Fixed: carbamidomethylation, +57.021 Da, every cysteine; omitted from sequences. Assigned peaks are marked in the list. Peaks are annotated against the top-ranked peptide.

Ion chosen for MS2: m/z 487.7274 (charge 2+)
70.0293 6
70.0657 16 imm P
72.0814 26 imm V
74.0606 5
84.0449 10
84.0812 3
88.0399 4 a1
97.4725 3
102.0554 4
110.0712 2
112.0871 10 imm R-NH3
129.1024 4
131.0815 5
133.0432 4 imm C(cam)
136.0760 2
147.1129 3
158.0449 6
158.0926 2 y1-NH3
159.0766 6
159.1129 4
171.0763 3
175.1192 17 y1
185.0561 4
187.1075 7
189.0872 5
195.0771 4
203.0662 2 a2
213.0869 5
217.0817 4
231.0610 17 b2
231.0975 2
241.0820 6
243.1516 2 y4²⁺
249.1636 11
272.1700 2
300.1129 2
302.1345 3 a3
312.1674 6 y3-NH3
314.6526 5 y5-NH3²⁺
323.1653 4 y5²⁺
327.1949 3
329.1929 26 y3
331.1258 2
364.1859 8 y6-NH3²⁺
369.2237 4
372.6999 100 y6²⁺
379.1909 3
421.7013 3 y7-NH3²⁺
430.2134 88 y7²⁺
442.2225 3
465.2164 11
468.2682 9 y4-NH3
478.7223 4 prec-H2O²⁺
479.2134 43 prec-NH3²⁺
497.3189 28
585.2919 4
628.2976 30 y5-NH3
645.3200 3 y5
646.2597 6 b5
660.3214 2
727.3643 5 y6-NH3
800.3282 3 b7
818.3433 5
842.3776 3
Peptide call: N[+0.9840]DVCRPGR
Chance of being right: 0.99
PTMs: deamidation on N1
Calculated mass: 973.4400 Da
Intensity explained: 71%
Backbone bonds with an ion: 6 of 7
Protein match: Sodium/potassium-transporting ATPase subunit beta-2 (Atp1b2, P14231)
Order not fixed by the main ion series: P6-G7

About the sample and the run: Material from Mus musculus was analysed. Sample details: genotype: wild type. Proteins were digested with trypsin. The spectra come from Q Exactive Plus, and fragmentation was by HCD.